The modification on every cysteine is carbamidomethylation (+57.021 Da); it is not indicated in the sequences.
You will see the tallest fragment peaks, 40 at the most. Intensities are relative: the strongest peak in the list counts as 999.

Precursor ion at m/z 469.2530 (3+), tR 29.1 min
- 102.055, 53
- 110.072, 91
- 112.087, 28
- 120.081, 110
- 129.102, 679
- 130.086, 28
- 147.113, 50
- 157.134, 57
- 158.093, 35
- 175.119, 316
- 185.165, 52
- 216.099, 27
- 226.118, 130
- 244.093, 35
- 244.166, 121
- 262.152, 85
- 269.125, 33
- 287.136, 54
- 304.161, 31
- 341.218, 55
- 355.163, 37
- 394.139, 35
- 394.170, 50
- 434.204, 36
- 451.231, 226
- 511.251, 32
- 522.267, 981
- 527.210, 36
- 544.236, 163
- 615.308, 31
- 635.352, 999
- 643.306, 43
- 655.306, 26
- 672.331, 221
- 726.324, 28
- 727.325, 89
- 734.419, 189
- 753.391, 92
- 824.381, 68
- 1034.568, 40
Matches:
1. KNEGDKVIAFER (confidence 0.99)
PTMs: none | Molecular formula: C61H100N18O20 | Error: +0.7 ppm | Share of listed intensity explained: 70% | Observed mass: 1404.737 Da
Labelled peaks: imm E 102.06 | imm R-NH3 112.09 | imm F 120.08 | y1-NH3 158.09 | y1 175.12 | internal NE-CO 216.10 | y3++ 226.12 | internal NE 244.09 | y2-NH3 287.14 | y2 304.16 | b3-NH3 355.16 | y3-NH3 434.20 | y3 451.23 | y4 522.27 | b5-NH3 527.21 | b5 544.24 | y5 635.35 | b6-NH3 655.31 | b6 672.33 | y6 734.42 | b7-H2O 753.39 | y9 1034.57

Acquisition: Species of origin: Schistosoma mansoni. Recorded for this sample: material: esophageal fragment; time: adult, 45 days after mouse infection. Proteins were digested with trypsin.